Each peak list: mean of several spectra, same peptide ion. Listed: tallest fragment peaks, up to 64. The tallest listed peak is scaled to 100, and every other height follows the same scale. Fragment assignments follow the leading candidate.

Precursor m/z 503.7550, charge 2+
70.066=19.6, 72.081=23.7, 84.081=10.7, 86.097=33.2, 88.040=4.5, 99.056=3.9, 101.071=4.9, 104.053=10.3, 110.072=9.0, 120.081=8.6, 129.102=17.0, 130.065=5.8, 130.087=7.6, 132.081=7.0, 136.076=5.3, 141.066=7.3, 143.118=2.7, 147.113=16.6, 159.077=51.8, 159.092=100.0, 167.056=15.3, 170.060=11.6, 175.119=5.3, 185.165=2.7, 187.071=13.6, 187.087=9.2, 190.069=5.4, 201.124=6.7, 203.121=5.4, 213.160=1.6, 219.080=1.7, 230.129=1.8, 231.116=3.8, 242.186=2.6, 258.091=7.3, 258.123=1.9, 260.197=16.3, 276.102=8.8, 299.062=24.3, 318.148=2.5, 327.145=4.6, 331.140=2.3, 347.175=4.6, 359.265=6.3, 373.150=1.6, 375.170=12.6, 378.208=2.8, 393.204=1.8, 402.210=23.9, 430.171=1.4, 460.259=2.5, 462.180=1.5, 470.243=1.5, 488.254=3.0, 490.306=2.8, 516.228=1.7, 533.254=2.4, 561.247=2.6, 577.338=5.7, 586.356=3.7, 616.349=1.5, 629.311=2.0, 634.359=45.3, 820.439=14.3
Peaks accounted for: 147.113 y1, 260.197 y2, 359.265 y3, 490.306 y4, 577.338 y5, 634.359 y6, 820.439 y7, 187.071 b2, 373.150 b3, 430.171 b4, 129.102 y1-18, 130.087 y1-17, 242.186 y2-18, 616.349 y6-18, 402.210 y7-17^2+, 88.040 a1, 159.077 a2, 185.165 int. VL-28, 203.121 int. MV-28, 213.160 int. VL, 219.080 int. SM, 230.129 int. AW-28, 231.116 int. MV, 258.091 int. GSM-18, 258.123 int. AW, 276.102 int. GSM, 318.148 int. SMV, 331.140 int. WGS, 375.170 int. GSMV, 462.180 int. WGSM, 72.081 imm V, 84.081 imm K-17, 86.097 imm L/I, 104.053 imm M, 159.092 imm W
Putative peptide: DAWGSMVLK (secure)
Elemental formula: C45H71N11O13S
Matched intensity: 72%
Bonds covered: 7 of 8
Protein: Protein SopA (sopA, P62556)
Residues: 321-329
Order not shown by the fragments: D1-A2

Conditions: Sampled organism(s): Escherichia coli. Fragmentation type: HCD.